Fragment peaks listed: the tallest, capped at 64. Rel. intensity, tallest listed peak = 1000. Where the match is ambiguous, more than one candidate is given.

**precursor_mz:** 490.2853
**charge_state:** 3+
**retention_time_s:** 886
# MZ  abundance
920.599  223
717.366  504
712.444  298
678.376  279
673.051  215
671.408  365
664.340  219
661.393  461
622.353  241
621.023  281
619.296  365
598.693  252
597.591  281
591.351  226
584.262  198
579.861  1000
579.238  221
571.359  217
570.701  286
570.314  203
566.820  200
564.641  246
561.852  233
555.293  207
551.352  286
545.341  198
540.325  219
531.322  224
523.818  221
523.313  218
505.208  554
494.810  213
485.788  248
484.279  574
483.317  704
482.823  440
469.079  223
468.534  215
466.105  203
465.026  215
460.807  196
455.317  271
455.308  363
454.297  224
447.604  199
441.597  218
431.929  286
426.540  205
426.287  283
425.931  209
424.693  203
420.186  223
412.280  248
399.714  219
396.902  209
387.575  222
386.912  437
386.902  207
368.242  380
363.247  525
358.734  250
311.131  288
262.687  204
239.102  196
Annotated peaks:
y2: 311.131
y7-H2O²⁺: 399.714
b8²⁺: 426.287
b4: 455.308
b9²⁺: 482.823
p-H2O³⁺: 484.279
y4: 505.208
b10²⁺: 551.352
b11-NH3²⁺: 571.359
b11²⁺: 579.861
b12²⁺: 661.393
y12²⁺: 678.376
y6: 717.366
Assignment: LGRKPTVVLHGYE [99%]
Molecular formula: C67H109N19O18
Monoisotopic mass: 1467.8198 Da
Mass error: +9.7 ppm
Bonds covered: 8 of 12
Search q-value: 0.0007
Observed mass: 1467.834 Da
Residues whose order the peaks leave open: G2-K4, P5-V7

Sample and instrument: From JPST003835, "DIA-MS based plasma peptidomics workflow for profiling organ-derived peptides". Taxon: Mus musculus. The study builds a DIA-MS peptidomics workflow for mouse plasma, using organ-derived peptides to make empirical spectral libraries. Peptide extracts from plasma and eleven organs were acquired by DDA and DIA, used to build libraries, and then applied to plasma DIA data. Experimental condition: material: liver; extract: endogenous peptide extract. Enzyme: none (no digestion step). The data come from timsTOF HT.